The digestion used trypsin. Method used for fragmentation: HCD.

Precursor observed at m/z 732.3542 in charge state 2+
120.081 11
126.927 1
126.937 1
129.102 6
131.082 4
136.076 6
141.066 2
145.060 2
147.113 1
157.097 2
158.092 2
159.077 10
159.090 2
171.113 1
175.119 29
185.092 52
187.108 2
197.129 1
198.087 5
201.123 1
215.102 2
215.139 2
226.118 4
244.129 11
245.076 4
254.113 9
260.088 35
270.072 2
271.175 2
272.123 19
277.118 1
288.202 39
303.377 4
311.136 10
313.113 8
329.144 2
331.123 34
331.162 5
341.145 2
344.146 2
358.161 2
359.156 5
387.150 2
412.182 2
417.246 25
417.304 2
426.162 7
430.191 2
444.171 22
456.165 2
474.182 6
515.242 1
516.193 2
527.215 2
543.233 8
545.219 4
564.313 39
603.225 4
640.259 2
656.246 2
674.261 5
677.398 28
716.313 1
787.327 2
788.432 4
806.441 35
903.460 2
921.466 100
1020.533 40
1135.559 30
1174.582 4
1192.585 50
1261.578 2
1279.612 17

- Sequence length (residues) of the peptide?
  13 residues in total.

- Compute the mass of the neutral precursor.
  First m/z − 1.00728, then × 2: 1462.694 Da.

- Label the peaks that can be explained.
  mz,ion
175.119,y_1
288.202,y_2
417.246,y_3
564.313,y_4
677.398,y_5
806.441,y_6
921.466,y_7
1020.533,y_8
1135.559,y_9
1192.585,y_10
1279.612,y_11
185.092,b_2
272.123,b_3
329.144,b_4
444.171,b_5
158.092,y_1-NH3
271.175,y_2-NH3
788.432,y_6-H2O
903.460,y_7-H2O
1174.582,y_10-H2O
254.113,b_3-H2O
311.136,b_4-H2O
426.162,b_5-H2O
640.259,b_7-H2O
157.097,a_2
244.129,a_3
131.082,int. AS-CO
141.066,int. AS-H2O
145.060,int. SG
159.077,int. AS
187.108,int. DV-CO
215.102,int. DV
245.076,int. DE
260.088,int. SGD
277.118,int. FE
331.123,int. ASGD
344.146,int. VDE
358.161,int. DEL
359.156,int. SGDV
387.150,int. GDVD
120.081,F immonium

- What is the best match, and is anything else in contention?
  1. [Acetyl]-AASGDVDELFEIR (prob. 99%)

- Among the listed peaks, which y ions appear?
  y1, y2, y3, y4, y5, y6, y7, y8, y9, y10 and y11.

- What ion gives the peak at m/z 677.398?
  Peak m/z 677.398 -> y_5: the last 5 residues (LFEIR), charge 1+.

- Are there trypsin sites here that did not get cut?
  None.